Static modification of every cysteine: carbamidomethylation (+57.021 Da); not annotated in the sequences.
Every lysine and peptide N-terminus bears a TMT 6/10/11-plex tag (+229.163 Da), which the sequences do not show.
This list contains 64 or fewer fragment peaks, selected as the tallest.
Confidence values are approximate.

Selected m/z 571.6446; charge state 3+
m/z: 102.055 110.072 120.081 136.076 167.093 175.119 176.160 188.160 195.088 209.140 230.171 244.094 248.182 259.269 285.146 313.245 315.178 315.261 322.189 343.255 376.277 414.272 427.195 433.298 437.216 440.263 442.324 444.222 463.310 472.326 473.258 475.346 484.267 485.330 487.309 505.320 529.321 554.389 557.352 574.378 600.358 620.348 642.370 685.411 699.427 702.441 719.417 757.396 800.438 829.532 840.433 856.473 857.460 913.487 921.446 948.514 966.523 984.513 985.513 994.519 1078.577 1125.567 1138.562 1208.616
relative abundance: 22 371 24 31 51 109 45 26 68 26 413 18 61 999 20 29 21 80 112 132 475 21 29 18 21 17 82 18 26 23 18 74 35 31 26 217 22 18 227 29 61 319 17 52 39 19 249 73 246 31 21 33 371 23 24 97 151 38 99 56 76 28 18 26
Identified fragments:
  376.277 y1 +K
  505.320 y2 +E
  620.348 y3 +D
  719.417 y4 +V
  856.473 y5 +H
  343.255 b1 +I
  442.324 b2 +V
  557.352 b3 +D
  685.411 b4 +Q
  800.438 b5 +N[+0.9840]
  857.460 b6 +G
  994.519 b7 +H
  1208.616 b9 +VD
  487.309 y2-H2O
  840.433 b6-NH3
  315.261 a1
  966.523 a7
  167.093 internal GH-CO
  195.088 internal GH
  244.094 internal DQ
  102.055 E immonium
  110.072 H immonium
  230.171 intact tag
Candidates:
#1 IVDQN[+0.9840]GHVDEK (prob. 99%)
Calculated mass: 1711.9147 Da
Mass error: -1.6 ppm
Share of listed intensity explained: 59%
Protein match: UPF0713 protein YngL (yngL, O34506)
Organism: Bacillus subtilis
Neutral mass: 1711.912 Da
Residues the ladder does not order: none

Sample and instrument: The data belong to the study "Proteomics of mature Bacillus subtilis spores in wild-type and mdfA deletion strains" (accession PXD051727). In terms of species, the sample is from Bacillus subtilis PY79. Sample details: strain: PY79; material: mature spores; extract: high pH reversed-phase peptide fraction; fraction: 1. Proteolysis was carried out with trypsin. For these measurements the instrument was Orbitrap Fusion.